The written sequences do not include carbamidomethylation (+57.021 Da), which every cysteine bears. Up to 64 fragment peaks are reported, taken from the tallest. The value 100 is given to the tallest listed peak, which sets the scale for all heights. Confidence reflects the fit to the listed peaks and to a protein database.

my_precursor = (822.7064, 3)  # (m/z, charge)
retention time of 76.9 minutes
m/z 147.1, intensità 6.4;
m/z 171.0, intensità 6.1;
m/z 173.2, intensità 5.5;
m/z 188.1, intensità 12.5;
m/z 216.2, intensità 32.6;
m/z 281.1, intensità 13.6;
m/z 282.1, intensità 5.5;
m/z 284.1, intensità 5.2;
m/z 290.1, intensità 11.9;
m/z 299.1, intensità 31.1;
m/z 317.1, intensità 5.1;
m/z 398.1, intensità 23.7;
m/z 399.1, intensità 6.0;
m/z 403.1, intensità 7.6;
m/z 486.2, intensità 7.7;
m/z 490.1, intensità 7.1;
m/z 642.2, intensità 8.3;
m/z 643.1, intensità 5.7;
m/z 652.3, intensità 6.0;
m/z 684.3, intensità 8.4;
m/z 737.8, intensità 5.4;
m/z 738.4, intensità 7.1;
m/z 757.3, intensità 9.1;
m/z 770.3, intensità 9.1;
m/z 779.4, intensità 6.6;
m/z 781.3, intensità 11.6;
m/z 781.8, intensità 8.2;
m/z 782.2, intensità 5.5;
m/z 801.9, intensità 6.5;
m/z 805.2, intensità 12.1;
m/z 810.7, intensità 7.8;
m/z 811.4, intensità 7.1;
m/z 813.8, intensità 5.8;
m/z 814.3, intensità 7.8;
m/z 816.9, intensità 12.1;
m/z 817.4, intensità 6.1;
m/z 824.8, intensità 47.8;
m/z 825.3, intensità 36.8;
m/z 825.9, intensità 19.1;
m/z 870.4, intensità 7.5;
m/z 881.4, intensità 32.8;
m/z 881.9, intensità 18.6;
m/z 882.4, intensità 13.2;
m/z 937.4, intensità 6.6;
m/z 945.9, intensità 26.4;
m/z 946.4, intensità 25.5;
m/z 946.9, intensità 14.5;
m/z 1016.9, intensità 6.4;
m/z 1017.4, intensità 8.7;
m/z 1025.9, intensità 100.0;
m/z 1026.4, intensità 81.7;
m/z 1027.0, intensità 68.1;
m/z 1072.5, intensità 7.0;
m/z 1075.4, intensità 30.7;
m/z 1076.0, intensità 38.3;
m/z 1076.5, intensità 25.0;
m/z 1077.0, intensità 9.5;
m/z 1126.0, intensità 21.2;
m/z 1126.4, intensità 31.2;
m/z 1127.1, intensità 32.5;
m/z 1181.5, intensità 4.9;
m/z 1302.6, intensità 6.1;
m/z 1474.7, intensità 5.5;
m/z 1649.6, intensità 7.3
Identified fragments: 147.1: y1, 486.2: y5, 642.2: y6, 757.3: y7, 870.4: y8, 1072.5: y10, 1302.6: y12, 652.3: y12^2, 1474.7: y14, 737.8: y14^2, 781.3: y15^2, 824.8: y16^2, 881.4: y17^2, 945.9: y18^2, 1025.9: y19^2, 684.3: y19^3, 1076.0: y20^2, 1126.4: y21^2, 216.2: b2, 317.1: b3, 1016.9: y19-H2O^2, 299.1: b3-H2O, 398.1: b4-H2O, 188.1: a2, 816.9: p-H2O^3
Potential peptides:
* NTTVCEISSGDETSDIDRPGGQK (99%)
Theoretical neutral mass: 2465.0976 Da | Precursor error: -0.1 ppm | Cleavages seen: 15 of 22 | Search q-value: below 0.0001 | From protein: Germ cell nuclear acidic protein (Gcna, A0A1D9BZF0) | Residues: 83-105 | Order not fixed by the main ion series: N1-T2, G10-D11, E12-T13, S14-D15, P19-Q22

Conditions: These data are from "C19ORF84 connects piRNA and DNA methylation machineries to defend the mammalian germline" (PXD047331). The sample is from Mus musculus. Peptides were produced with trypsin as the protease. Spectra were acquired by HCD fragmentation; the instrument was Orbitrap Fusion Lumos. The fragment scans are low resolution (about ±0.5 m/z).